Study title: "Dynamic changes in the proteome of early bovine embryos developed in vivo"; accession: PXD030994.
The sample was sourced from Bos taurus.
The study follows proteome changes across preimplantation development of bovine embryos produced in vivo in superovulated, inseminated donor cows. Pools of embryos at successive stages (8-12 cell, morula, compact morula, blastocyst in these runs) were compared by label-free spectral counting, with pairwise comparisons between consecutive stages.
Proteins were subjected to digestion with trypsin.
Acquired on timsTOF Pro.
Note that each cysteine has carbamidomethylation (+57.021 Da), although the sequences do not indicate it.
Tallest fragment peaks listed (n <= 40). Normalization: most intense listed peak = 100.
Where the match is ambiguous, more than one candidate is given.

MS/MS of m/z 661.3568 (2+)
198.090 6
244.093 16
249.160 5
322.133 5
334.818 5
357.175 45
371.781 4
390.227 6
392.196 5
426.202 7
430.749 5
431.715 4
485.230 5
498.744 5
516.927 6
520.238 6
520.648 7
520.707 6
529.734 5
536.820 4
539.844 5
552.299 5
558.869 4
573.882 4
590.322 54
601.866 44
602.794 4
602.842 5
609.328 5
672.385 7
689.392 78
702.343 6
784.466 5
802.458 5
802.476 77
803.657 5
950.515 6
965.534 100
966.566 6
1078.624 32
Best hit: NELYLVSLSQR
Probability correct: 0.99
Modified residues: none
Monoisotopic mass: 1320.7038 Da
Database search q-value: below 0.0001
Source protein: GRIP and coiled-coil domain containing 2 (GCC2, E1BB16)
Residues: 565-575
Species: Bos taurus
Observed mass: 1320.699 Da
Peak assignments: 965.534 is y8, 689.392 is y6, 802.476 is y7, 590.322 is y5, 357.175 is b3, 1078.624 is y9, 244.093 is b2, 520.238 is b4, 784.466 is y7-H2O